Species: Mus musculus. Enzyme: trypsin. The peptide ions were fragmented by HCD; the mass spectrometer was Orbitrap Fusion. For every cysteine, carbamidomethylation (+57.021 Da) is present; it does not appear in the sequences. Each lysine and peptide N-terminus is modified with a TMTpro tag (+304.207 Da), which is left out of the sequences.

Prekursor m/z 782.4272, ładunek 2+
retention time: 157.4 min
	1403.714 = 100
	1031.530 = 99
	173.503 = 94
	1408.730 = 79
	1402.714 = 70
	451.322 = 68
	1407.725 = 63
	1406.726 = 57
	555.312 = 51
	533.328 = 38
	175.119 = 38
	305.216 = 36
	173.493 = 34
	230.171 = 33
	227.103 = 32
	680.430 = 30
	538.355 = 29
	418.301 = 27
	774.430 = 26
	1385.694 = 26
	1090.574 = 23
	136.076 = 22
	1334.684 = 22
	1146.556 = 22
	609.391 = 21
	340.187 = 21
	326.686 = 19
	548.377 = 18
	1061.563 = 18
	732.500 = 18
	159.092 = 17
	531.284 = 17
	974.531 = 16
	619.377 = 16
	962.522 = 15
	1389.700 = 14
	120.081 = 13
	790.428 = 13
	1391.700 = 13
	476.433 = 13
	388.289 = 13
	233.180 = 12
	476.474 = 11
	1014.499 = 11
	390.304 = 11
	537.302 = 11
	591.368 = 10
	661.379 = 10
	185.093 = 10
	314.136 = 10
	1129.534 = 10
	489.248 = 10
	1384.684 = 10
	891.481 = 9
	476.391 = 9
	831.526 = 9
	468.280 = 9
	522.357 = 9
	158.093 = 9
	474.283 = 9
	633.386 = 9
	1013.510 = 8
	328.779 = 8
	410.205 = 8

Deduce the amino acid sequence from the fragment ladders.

The precursor at m/z 782.4272 with charge 2+ has a neutral mass of 1562.840 Da.

y ladder from the C-terminus, baseline water + proton = 19.018:
y1 175.119: +156.101 = R
y3 474.283: +299.164 = a gap that may be L/I + W (this step gives no order)
y? 774.430: +300.147 = unidentified residues
y? 1031.530: +257.100 = a gap that may be A + W, or C(+57.02) + P, or E + Q (this step gives no order)
y? 1146.556: +115.026 = D
What is left from the last y ion to MH+: 417.29 = L/I with the terminal +304.21

b series | from N-terminus | start H+ (1.007):
b1 418.301: +417.294 = L/I with the terminal +304.21
b2 533.328: +115.027 = D
b3 661.379: +128.051 = Q
b4 790.428: +129.049 = E
b5 891.481: +101.053 = T
b6 962.522: +71.041 = A
b7 1090.574: +128.052 = Q
MH+ minus water minus the last b ion: 455.26 = unidentified residues

From these steps alone: LDQETAQ{299.164}R. Any L could be I.

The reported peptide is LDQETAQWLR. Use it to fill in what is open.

299.164: WL, 299.163 by calculation
Whole peptide: calculated 1562.838 Da, measured 1562.840.

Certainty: 99%
Peak assignments:
| m/z | ion |
|---|---|
| 175.12 | y1 |
| 474.28 | y3 |
| 774.43 | y6 |
| 1031.53 | y8 |
| 1146.56 | y9 |
| 418.30 | b1 |
| 533.33 | b2 |
| 661.38 | b3 |
| 790.43 | b4 |
| 891.48 | b5 |
| 962.52 | b6 |
| 1090.57 | b7 |
| 158.09 | y1-NH3 |
| 1013.51 | y8-H2O |
| 1014.50 | y8-NH3 |
| 1129.53 | y9-NH3 |
| 390.30 | a1 |
| 633.39 | a3 |
| 159.09 | imm(W) |
| 305.22 | cleaved tag |